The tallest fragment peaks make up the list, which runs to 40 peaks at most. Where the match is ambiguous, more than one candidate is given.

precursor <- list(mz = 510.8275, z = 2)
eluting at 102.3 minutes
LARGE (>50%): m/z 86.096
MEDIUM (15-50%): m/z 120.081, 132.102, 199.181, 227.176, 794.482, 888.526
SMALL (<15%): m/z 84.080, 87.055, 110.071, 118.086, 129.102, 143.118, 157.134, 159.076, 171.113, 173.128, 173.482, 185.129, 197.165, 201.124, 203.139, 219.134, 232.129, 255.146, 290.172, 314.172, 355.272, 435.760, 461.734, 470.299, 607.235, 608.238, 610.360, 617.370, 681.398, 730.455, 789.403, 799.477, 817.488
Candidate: LILAELLHV (prob. 0.99)
Modified residues: none
Calculated monoisotopic mass: 1019.6379 Da
Bond coverage: 5 of 8
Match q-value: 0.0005
Protein match: Interferon-induced, double-stranded RNA-activated protein kinase (EIF2AK2, P19525)
Position in protein: 476-484
Measured neutral mass: 1019.640 Da
Order taken from the database: E5-L7
Fragment ions:
m/z 86.096: imm(L/I)
m/z 110.071: imm(H)
m/z 118.086: y1
m/z 157.134: int. LA-CO
m/z 185.129: int. LA
m/z 199.181: a2
m/z 227.176: b2
m/z 255.146: y2
m/z 314.172: int. LAE
m/z 610.360: y5
m/z 681.398: y6
m/z 794.482: y7
Likely interfering peptide: KIIDFLSAL (2+, m/z 510.31): y1 132.102, y2 203.139, y3 290.172, b3 355.272, b4 470.299, b5 617.370, b6 730.455, b7 817.488, b8 888.526

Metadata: Taxon: Homo sapiens. No protease step here; the peptides were measured undigested. Instrument and fragmentation method: Orbitrap Fusion, HCD.